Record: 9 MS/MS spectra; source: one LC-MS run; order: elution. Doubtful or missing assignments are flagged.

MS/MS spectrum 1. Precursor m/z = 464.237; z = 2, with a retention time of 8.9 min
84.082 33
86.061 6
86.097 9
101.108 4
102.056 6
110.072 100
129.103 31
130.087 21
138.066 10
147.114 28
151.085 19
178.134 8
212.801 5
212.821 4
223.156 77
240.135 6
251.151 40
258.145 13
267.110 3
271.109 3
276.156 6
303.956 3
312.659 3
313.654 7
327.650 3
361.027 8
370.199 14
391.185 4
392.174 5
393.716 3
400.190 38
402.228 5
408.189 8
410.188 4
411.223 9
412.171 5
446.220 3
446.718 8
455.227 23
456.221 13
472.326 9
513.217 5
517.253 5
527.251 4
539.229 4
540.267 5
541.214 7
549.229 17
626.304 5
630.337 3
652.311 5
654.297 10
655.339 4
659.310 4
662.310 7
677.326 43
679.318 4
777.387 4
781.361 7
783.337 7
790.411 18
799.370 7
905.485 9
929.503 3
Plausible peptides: {"HIHELEK + a sodium ion in place of a proton (+21.982 Da) (site open)": 0.90}
Fragment assignments: {"110.072": "imm. H", "223.156": "a2", "677.326": "y5", "251.151": "b2", "84.082": "imm. K-NH3", "129.103": "y1-H2O", "147.114": "y1", "455.227": "prec-H2O(2+)", "130.087": "y1-NH3", "790.411": "y6", "370.199": "b3-H2O", "258.145": "y2-H2O", "86.097": "imm. L/I", "781.361": "b6", "276.156": "y2", "102.056": "imm. E", "652.311": "b5", "540.267": "y4", "659.310": "y5-H2O", "391.185": "b6(2+)", "539.229": "b4", "101.108": "imm. K"}

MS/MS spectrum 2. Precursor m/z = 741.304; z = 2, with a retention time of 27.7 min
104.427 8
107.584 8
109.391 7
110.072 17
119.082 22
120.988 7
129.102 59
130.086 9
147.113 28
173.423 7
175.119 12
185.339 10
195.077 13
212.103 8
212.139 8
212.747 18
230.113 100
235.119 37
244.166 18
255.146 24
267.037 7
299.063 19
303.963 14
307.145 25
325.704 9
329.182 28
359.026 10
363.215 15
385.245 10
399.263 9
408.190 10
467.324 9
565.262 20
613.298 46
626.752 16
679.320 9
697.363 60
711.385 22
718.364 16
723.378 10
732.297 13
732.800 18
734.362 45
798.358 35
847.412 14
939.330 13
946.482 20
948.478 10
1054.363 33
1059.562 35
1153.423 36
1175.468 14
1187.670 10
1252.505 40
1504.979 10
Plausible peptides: {"TQVVDC[Carbamidomethyl]GEYTC[Carbamidomethyl]K plus a sodium ion in place of a proton (+21.982 Da), site not determined": 0.90}
Fragment assignments: {"230.113": "b2", "129.102": "y1-H2O", "1252.505": "y10", "1153.423": "y9", "1054.363": "y8", "329.182": "b3", "147.113": "y1", "307.145": "y2", "732.800": "prec-NH3(2+)", "626.752": "y10(2+)", "1175.468": "b10", "939.330": "y7", "732.297": "prec-H2O(2+)", "408.190": "y3", "130.086": "y1-NH3", "212.103": "b2-H2O"}

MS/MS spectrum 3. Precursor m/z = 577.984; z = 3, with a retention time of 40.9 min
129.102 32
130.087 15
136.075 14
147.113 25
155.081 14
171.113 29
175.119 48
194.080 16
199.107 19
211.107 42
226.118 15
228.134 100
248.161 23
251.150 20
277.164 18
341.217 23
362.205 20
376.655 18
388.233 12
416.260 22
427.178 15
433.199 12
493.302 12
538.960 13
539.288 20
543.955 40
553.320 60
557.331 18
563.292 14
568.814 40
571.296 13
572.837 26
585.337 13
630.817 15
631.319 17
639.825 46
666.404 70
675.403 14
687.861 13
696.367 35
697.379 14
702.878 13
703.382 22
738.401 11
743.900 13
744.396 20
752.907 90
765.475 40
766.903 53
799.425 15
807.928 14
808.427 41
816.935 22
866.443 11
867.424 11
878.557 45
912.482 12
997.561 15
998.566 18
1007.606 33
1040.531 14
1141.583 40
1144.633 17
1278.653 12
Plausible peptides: {"TPGVM[Oxidation]DSFLVLHQLR as its M+3 isotope": 0.90}
Fragment assignments: {"228.134": "a3", "666.404": "y5", "553.320": "y4", "175.119": "y1", "878.557": "y7", "765.475": "y6", "171.113": "a2", "416.260": "y3", "199.107": "b2", "277.164": "y4(2+)", "571.296": "prec-NH3(3+)", "687.861": "y11(2+)"}

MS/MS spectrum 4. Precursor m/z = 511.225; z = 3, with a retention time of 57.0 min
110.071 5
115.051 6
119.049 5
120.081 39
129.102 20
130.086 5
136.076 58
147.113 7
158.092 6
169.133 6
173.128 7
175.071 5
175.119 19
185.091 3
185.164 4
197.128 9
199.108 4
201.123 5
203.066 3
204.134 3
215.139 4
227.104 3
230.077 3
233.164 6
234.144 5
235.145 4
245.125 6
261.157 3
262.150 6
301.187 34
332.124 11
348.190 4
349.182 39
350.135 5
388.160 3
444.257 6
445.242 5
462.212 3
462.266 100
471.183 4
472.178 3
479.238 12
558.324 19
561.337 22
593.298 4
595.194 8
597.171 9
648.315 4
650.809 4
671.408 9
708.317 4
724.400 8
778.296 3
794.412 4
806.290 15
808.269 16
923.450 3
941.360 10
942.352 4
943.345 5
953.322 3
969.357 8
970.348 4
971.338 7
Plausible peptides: {"GGDDLDPNYVLSSR + an aluminium ion in place of three protons (+23.958 Da) (site open)": 0.90}
Fragment assignments: {"462.266": "y4", "136.076": "imm. Y", "349.182": "y3", "561.337": "y5", "175.119": "y1", "808.269": "b8", "597.171": "b6", "724.400": "y6", "971.338": "b9", "173.128": "int(LS-CO)", "245.125": "y2-NH3", "158.092": "y1-NH3", "115.051": "b2", "262.150": "y2", "444.257": "y4-H2O", "175.071": "int(SS)", "201.123": "int(LS)", "445.242": "y4-NH3", "230.077": "b3", "953.322": "b9-H2O"}

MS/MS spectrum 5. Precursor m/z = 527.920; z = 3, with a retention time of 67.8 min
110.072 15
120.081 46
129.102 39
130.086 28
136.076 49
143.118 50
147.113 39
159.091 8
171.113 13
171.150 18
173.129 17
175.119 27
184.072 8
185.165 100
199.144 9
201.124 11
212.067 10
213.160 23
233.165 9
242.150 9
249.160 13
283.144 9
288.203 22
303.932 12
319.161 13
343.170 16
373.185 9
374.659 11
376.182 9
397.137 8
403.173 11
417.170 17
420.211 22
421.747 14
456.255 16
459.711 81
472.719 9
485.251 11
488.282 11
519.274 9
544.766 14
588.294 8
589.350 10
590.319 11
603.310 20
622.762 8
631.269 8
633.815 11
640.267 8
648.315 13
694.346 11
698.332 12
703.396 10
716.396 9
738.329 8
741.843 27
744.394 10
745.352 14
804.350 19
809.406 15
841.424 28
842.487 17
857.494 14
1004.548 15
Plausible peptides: {"VSELTEGVPYYFR with a sodium ion in place of a proton (+21.982 Da); the site is not settled": 0.70}
Fragment assignments: {"136.076": "imm. Y", "120.081": "imm. F", "175.119": "y1", "741.843": "y12(2+)", "648.315": "y4", "698.332": "y11(2+)", "485.251": "y3", "633.815": "y10(2+)", "373.185": "y5(2+)", "738.329": "b7"}

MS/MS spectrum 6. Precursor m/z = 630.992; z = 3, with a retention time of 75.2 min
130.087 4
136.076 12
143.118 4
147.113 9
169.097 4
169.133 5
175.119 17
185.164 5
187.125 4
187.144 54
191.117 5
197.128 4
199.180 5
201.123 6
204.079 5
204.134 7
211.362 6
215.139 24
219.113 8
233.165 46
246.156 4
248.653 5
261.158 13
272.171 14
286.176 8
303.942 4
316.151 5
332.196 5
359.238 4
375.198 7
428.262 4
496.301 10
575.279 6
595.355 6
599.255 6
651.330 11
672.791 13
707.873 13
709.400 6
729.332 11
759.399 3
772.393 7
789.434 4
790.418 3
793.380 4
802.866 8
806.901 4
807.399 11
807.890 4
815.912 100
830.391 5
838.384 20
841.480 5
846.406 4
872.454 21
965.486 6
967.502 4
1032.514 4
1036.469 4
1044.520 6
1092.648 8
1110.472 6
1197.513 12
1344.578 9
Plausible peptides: {"FLSELAQLEENVHLAR plus a sodium ion in place of a proton (+21.982 Da), site not determined": 0.90}
Fragment assignments: {"815.912": "y14(2+)", "233.165": "a2", "872.454": "y15(2+)", "175.119": "y1", "261.158": "b2", "707.873": "y12(2+)", "807.399": "y14-NH3(2+)", "651.330": "y11(2+)", "496.301": "y4", "772.393": "y13(2+)", "709.400": "y6", "201.123": "int(LS)", "248.653": "y4(2+)", "806.901": "y14-H2O(2+)", "359.238": "y3", "246.156": "y2"}

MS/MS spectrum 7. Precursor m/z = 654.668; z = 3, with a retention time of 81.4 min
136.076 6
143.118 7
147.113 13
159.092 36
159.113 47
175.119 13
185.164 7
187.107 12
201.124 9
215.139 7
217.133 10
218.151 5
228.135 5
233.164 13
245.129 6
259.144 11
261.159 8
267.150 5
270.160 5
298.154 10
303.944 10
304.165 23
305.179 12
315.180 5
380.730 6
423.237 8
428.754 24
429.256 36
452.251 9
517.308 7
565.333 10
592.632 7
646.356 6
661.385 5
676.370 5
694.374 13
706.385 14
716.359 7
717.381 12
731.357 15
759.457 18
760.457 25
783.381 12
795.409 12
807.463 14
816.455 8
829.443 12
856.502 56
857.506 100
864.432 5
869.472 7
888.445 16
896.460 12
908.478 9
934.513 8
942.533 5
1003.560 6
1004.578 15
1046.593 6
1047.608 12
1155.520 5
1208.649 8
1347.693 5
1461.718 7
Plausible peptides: {"SVWKDDTSTILELFSAK and a sodium ion in place of a proton (+21.982 Da), position not fixed by the fragments": 0.90}
Fragment assignments: {"159.113": "a2", "159.092": "imm. W", "888.445": "y15(2+)", "1004.578": "y9-NH3", "731.357": "y13(2+)", "807.463": "y7", "147.113": "y1", "694.374": "y6", "187.107": "b2", "305.179": "y3", "795.409": "y14(2+)", "565.333": "y5", "201.124": "y2-NH3", "452.251": "y4", "592.632": "y15(3+)", "1461.718": "y13", "676.370": "y6-H2O", "1155.520": "b10", "218.151": "y2"}

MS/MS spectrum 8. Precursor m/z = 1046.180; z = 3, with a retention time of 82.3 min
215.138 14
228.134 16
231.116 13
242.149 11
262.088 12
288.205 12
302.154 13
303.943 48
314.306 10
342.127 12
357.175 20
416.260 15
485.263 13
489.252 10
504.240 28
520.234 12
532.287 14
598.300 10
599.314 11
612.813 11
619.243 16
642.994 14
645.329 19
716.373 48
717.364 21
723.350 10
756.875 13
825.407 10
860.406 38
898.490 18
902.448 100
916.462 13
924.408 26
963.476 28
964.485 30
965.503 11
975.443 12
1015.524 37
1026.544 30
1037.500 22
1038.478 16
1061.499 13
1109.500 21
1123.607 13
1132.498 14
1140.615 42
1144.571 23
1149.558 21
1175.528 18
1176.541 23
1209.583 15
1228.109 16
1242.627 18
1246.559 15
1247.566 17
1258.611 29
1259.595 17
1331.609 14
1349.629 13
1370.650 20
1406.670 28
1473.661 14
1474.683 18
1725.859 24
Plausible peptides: {"VNTLNKEVQSEFIEVM[Oxidation]N[Deamidated]EIWANDQIR": 0.85, "VNTLNKEVQSEFIEVM[Oxidation]NEIWANDQIR as its M+1 isotope": 0.05}
A deamidated peptide is hard to tell from a heavier isotope of the unmodified one.
Fragment assignments for the leading candidate: {"902.448": "y7", "716.373": "y6", "1015.524": "y8", "1026.544": "b9", "1144.571": "y9", "357.175": "int(EVQ)", "645.329": "y5", "898.490": "b8", "1242.627": "b11", "1259.595": "y10", "416.260": "y3", "1061.499": "b18(2+)", "288.205": "y2", "612.813": "b11-H2O(2+)"}

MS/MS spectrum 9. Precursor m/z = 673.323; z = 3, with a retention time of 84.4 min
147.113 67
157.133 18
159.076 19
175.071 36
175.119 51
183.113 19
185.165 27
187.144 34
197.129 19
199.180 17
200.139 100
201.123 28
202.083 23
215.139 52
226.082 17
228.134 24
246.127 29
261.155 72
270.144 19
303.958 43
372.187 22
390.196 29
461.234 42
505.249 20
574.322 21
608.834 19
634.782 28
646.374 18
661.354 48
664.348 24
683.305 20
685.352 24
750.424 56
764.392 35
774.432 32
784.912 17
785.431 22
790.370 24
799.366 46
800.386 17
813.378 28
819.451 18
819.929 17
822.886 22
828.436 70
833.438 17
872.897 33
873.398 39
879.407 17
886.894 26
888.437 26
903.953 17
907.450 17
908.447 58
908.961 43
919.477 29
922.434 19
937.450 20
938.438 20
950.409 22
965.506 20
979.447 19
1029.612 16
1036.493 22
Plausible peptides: {"DSC[Carbamidomethyl]SAQILILEPPYFVK with a calcium ion in place of two protons (+37.947 Da) (unlocalised)": 0.20, "PIDYC[Carbamidomethyl]RLWNHRTC[Carbamidomethyl]AR": 0.10}
More than one peptide fits the precursor and some of the fragments.
Fragment assignments for the leading candidate: {"828.436": "y14(2+)", "147.113": "y1", "908.447": "y15(2+)", "750.424": "y6", "175.071": "a2", "270.144": "y4-NH3(2+)", "197.129": "y3(2+)", "784.912": "y13(2+)", "819.929": "y14-NH3(2+)"}

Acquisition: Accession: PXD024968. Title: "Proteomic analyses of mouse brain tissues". Taxon: Mus musculus. Tissue proteins run briefly into an SDS-PAGE gel, single band excised, trypsin digested; label-free shotgun LC-MS/MS on a Q Exactive HF; Mascot search against mouse SwissProt. The peptides result from digestion with trypsin. Spectra from Q Exactive HF, fragmentation method HCD.